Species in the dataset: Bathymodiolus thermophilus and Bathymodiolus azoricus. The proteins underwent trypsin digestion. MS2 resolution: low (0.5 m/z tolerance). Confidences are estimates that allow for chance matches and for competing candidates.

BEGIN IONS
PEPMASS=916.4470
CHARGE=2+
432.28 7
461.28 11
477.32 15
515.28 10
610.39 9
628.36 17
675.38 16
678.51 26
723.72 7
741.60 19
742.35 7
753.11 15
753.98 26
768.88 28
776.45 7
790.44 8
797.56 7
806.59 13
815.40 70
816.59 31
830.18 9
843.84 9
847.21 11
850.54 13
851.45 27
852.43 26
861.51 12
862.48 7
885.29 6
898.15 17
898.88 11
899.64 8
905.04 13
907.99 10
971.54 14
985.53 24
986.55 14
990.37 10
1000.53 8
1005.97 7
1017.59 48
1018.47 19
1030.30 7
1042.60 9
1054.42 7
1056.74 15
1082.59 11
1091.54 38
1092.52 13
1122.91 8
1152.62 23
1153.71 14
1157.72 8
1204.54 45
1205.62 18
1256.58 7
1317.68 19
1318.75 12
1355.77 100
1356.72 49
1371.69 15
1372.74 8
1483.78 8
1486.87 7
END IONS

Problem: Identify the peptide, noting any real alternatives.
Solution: AEADKIITEADVDNAEK
Probability correct: 99%

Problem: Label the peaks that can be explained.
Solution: 1204.54 [y11], 1091.54 [y10], 1317.68 [y12], 1205.62 [y11 13C], 628.36 [b6], 675.38 [y6], 1371.69 [b13], 971.54 [b9], 1092.52 [y10 13C], 861.51 [y8], 1318.75 [y12 13C], 461.28 [y4], 990.37 [y9], 515.28 [b5], 610.39 [b6-H2O], 1042.60 [b10], 1157.72 [b11], 1372.74 [b13 13C], 790.44 [y7], 862.48 [y8 13C], 1256.58 [b12]

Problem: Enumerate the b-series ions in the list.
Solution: b5, b6, b9, b10, b11, b12 and b13.

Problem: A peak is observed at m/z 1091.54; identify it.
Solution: m/z 1091.54 is assigned as y10, that is, the last 10 residues (TEADVDNAEK), charge 1+.